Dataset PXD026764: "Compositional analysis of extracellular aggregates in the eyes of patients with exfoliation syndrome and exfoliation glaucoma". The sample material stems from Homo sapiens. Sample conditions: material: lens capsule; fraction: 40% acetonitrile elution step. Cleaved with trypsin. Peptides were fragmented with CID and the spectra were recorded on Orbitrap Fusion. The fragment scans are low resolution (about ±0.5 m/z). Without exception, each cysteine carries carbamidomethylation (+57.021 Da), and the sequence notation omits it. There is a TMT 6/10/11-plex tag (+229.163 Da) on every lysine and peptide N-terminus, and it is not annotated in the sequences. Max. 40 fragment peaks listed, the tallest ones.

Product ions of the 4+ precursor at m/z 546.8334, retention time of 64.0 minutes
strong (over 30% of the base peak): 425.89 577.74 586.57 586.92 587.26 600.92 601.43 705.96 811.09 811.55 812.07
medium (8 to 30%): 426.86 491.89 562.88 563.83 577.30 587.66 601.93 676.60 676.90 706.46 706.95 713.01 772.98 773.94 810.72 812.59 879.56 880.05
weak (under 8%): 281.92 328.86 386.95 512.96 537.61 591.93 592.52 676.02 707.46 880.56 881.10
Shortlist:
#1 GILAEMKPLPLHPPGR: confident, 99%
Modified residues: only the fixed ones; Molecular formula: C95[13C]8H172N24[15N]2O23S; Monoisotopic mass: 2183.3018 Da; Mass error: +1.2 ppm; Share of listed intensity explained: 51%; Cleavages seen: 8 of 15; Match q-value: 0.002; Organism: Homo sapiens; Observed mass: 2183.304 Da
Ions assigned: 328.86 = y3, 425.89 = y4, 562.88 = y5, 281.92 = y5^2+, 676.02 = y6, 772.98 = y7, 386.95 = y7^2+, 491.89 = y9^2+, 512.96 = b3, 713.01 = b5, 600.92 = b7^2+, 705.96 = b9^2+, 811.09 = b11^2+, 880.05 = b12^2+, 586.92 = b12^3+, 426.86 = y4 M+1, 773.94 = y7 M+1